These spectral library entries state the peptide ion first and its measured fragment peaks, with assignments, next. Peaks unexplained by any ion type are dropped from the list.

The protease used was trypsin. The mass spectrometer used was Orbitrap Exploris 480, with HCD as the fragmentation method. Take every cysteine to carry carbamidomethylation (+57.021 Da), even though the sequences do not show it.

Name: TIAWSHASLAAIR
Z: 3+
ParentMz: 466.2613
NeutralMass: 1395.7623
Product m/z	height	Ion
159.093	5.89	Imm-W
175.119	11.91	y1
187.144	100.00	a2
215.138	10.45	b2
419.748	17.68	y8 2+
430.278	8.44	y4
463.265	11.49	y9 2+
543.361	3.70	y5
591.820	14.55	y11 2+
630.392	21.58	y6
701.432	31.52	y7
838.485	11.44	y8
925.522	17.43	y9
Match probability: 99%

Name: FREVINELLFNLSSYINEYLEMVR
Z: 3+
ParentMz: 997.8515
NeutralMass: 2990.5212
Product m/z	height	Ion
120.081	100.00	Imm-F
136.076	56.42	Imm-Y
175.119	50.33	y1
201.123	17.11	internal LS
228.135	23.02	internal IN
375.201	19.95	internal LFN
405.227	19.20	y3
444.733	18.07	b7 2+
501.275	19.70	b8 2+
534.270	24.83	y4
647.360	20.44	y5
744.915	23.54	b12 2+
810.417	34.59	y6
888.458	50.63	b7
939.465	21.91	y7
1001.542	61.63	b8
1053.502	74.65	y8
1114.623	65.22	b9
1166.586	52.71	y9
1261.695	21.13	b10
1262.691	28.63	b10 iso1
1329.654	30.44	y10
1330.654	32.92	y10 iso1
1375.726	23.37	b11
1376.741	26.13	b11 iso1
1416.691	38.43	y11
1503.719	66.51	y12
1504.717	75.44	y12 iso1
Match probability: 99%